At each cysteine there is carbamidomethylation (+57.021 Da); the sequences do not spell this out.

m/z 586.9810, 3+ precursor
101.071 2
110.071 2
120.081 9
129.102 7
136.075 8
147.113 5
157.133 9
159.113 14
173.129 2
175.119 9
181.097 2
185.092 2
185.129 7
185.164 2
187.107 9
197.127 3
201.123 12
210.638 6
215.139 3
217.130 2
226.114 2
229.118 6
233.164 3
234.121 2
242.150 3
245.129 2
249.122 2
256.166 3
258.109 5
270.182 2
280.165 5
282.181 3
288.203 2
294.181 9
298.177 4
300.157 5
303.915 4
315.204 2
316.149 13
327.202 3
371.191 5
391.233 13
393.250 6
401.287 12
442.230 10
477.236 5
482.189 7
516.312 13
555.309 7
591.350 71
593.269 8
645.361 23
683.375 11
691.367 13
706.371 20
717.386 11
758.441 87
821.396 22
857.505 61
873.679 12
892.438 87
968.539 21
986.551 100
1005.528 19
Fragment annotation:
101.071,imm(Q)
120.081,imm(F)
129.102,y1-H2O+
147.113,y1+
157.133,a2+
185.129,b2+
197.127,y3++
256.166,b3+
258.109,AAD internal
280.165,PTV-H2O internal
294.181,y2+
298.177,PTV internal
300.157,ADL internal
327.202,b4+
371.191,LAAD internal
393.250,y3+
442.230,b5+
555.309,b6+
591.350,y5+
683.375,b7+
706.371,y6+
821.396,y7+
892.438,y8+
1005.528,y9+
Putative peptide: ALAADLQAIADDPTVFK [0.99]
Molecular formula: C79H127N19O26
Cleavages seen: 14 of 16
From protein: Uncharacterized protein (PPAR00522_LOCUS15349, A0A7S0VA47)
Location: 381-397
Order not shown by the fragments: A1-L2, P13-T14

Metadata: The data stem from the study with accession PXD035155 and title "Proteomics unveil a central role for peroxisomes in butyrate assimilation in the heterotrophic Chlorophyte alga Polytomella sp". The sample is from Polytomella sp. SAG 198.80. Experimental condition: strain: SAG 198.80; material: cells; medium: HAP medium with acetate (1 gC/L); time: exponential growth phase. Protein digestion was performed with trypsin. Recorded on Q Exactive HF.